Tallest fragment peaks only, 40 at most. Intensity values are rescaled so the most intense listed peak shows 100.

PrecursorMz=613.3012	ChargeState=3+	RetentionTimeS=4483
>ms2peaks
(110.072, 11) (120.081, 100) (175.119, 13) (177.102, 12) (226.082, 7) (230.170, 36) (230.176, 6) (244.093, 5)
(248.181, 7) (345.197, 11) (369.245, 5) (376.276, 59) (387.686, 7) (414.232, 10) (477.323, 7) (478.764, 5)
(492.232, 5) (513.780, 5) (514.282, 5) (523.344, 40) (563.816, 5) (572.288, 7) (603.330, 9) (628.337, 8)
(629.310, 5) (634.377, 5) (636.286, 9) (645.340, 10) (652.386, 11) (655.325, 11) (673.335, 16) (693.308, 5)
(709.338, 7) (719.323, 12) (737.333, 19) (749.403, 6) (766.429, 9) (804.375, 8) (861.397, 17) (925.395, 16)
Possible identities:
- [TMT6plex]-DM[Oxidation]SGTMGFNEFK[TMT6plex] (confident, 99%)
Modified residues: a TMT 6/10/11-plex tag on the N-terminus, oxidation on M2 and a TMT 6/10/11-plex tag on K12
Precursor mass error: +1.4 ppm
Matched intensity: 73%
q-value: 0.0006
Neutral mass: 1836.882 Da
Order not shown by the fragments: S3-G4, M6-G7
Fragment assignments: 120.081: immonium F; 226.082: internal-NE-H2O; 230.170: tag ion; 244.093: internal-NE; 345.197: b1+; 376.276: y1+; 492.232: b2+; 523.344: y2+; 572.288: b4-CH4SO+; 634.377: y3-H2O+; 636.286: b4+; 652.386: y3+; 673.335: b5-CH4SO+; 709.338: a5+; 719.323: b5-H2O+; 737.333: b5+; 749.403: y4-NH3+; 766.429: y4+; 804.375: b6-CH4SO+; 861.397: b7-CH4SO+; 925.395: b7+

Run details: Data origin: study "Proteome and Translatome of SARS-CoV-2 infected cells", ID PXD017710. This one is from Homo sapiens. Recorded for this sample: run type: fraction series; material: cells; fraction: 5. Protease: trypsin. Fragmentation: HCD; instrument: Q Exactive HF.